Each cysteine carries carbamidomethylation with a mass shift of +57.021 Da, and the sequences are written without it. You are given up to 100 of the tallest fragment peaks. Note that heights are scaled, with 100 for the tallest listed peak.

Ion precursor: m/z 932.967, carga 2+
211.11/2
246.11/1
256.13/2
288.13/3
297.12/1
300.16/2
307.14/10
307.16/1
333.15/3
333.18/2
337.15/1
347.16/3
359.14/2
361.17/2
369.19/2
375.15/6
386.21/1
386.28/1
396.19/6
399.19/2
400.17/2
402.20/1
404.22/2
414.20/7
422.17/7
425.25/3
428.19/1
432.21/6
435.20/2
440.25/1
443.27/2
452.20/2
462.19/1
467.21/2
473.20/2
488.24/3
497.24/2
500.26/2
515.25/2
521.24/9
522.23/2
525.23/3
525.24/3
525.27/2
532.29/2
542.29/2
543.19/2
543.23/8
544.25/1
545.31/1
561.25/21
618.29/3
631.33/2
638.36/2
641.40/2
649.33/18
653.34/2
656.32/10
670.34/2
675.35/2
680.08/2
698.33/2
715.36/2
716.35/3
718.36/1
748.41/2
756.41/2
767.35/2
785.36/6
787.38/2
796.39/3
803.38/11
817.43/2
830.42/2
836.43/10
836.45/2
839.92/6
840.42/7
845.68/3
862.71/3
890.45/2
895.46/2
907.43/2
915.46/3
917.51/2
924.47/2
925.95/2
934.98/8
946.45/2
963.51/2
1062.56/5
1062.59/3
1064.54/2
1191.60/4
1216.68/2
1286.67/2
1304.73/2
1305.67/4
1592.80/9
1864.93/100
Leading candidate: SVSSAEIEVQSVKVDCK
Conf.: firm, 99%
PTMs: only the fixed ones; Chemical formula: C77H133N21O30S; Monoisotopic mass: 1863.9248 Da; Cleavages seen: 12 of 16; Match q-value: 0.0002
Fragment annotation: 1864.93 parent | 561.25 b6 | 649.33 y5 | 803.38 b8 | 307.14 y2 | 656.32 b7-H2O | 521.24 y4 | 543.23 b6-H2O | 840.42 y15²⁺ 13C | 422.17 y3 | 414.20 b5-H2O | 432.21 b5 | 785.36 b8-H2O | 839.92 y15²⁺ | 1062.56 y9 | 1191.60 y10 | 796.39 y14²⁺ | 924.47 parent-NH3²⁺ | 817.43 y7-H2O | 946.45 y8-NH3 | 361.17 b4 | 748.41 y6 | 256.13 b3-H2O | 631.33 y5-H2O | 787.38 y14-H2O²⁺ | 404.22 a5 | 1286.67 y11-H2O | 246.11 int(SSA)

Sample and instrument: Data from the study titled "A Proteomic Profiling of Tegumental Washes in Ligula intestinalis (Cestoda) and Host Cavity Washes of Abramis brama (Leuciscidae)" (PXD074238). Digestion protease: trypsin. Spectra from timsTOF Pro.